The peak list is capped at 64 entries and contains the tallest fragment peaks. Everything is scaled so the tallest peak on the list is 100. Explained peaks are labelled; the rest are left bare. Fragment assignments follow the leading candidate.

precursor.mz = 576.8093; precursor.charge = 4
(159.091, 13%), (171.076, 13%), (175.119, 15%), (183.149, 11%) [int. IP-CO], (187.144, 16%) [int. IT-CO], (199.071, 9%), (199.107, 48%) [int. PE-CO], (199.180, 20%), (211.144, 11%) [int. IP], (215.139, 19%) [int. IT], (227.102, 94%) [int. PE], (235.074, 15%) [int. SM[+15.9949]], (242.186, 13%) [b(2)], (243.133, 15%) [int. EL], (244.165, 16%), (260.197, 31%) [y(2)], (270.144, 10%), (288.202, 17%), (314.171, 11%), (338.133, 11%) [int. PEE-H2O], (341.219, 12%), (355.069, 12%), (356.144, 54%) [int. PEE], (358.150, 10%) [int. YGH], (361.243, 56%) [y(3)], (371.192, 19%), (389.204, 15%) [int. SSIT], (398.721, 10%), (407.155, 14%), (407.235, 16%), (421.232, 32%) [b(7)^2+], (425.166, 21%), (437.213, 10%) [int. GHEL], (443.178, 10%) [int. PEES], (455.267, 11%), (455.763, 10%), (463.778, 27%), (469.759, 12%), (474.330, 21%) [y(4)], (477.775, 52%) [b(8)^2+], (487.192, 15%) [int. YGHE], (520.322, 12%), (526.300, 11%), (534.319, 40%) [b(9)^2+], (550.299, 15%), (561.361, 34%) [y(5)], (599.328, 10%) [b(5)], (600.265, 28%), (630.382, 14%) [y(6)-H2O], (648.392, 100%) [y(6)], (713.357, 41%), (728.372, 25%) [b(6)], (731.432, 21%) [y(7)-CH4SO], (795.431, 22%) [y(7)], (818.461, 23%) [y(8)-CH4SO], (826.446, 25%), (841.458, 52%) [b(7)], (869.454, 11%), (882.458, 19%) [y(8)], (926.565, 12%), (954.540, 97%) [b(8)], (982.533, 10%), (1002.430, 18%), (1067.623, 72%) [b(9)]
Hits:
#1 IKYGHELIIPEESM[+15.9949]SSITLK | confident, 99%
Mods: oxidation on M14
Formula: C103H170N24O33S
Precursor mass error: -0.1 ppm
Bonds covered: 13 of 19
From protein: Ubiquitin carboxyl-terminal hydrolase 3 (UBP3, Q01477)
Organism: Saccharomyces cerevisiae
Observed mass: 2303.208 Da
Residues whose order the peaks leave open: I1-K2, Y3-H5, P10-E12, L19-K20

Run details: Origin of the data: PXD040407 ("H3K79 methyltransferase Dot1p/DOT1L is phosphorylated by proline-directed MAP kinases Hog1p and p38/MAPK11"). Species of origin: Saccharomyces cerevisiae. Recorded for this sample: material: purified Dot1p protein (gel band). The proteins underwent trypsin digestion. Which instrument? Q Exactive HF.